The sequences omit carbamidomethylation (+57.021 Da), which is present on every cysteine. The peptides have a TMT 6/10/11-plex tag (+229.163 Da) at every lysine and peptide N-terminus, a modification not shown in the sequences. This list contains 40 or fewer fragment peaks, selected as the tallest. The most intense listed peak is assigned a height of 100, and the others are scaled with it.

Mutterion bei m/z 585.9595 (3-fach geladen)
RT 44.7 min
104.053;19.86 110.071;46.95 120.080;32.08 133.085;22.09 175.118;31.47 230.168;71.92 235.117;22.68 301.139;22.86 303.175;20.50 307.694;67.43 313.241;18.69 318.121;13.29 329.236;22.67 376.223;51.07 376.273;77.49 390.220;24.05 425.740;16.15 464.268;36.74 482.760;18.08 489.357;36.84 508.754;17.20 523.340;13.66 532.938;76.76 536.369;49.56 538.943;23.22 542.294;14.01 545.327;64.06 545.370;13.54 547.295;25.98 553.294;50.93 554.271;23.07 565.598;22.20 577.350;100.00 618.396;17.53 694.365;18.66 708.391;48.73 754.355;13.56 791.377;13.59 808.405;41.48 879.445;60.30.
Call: VFS[Phospho]PHANFVLCR (confident, 99%)
Calculated monoisotopic mass: 1754.8531 Da | Matched intensity: 41% | Bonds covered: 7 of 11 | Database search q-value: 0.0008 | Protein match: Histidinol-phosphate aminotransferase (hisC, Q97JB7) | Precursor neutral mass: 1754.857 Da | Order not shown by the fragments: F2-P4, V9-C11
Marked peaks: whole tag = 230.168, b3-H3PO4 = 545.327, y7 = 879.445, parent-H3PO4³⁺ = 553.294, H immonium = 110.071, y6 = 808.405, F immonium = 120.080, y1 = 175.118, y4 = 547.295, b5-H3PO4²⁺ = 390.220, b1 = 329.236, y5 = 694.365, b7-H3PO4²⁺ = 482.760, y8²⁺ = 508.754, b6-H3PO4²⁺ = 425.740, b11²⁺ = 791.377, y2-NH3 = 318.121

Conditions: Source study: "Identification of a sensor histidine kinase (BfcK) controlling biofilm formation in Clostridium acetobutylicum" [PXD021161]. The sample was sourced from Clostridium acetobutylicum. Sample details: medium: P2 fermentation medium. The digesting enzyme was trypsin. MS instrument: Q Exactive | fragmentation: HCD.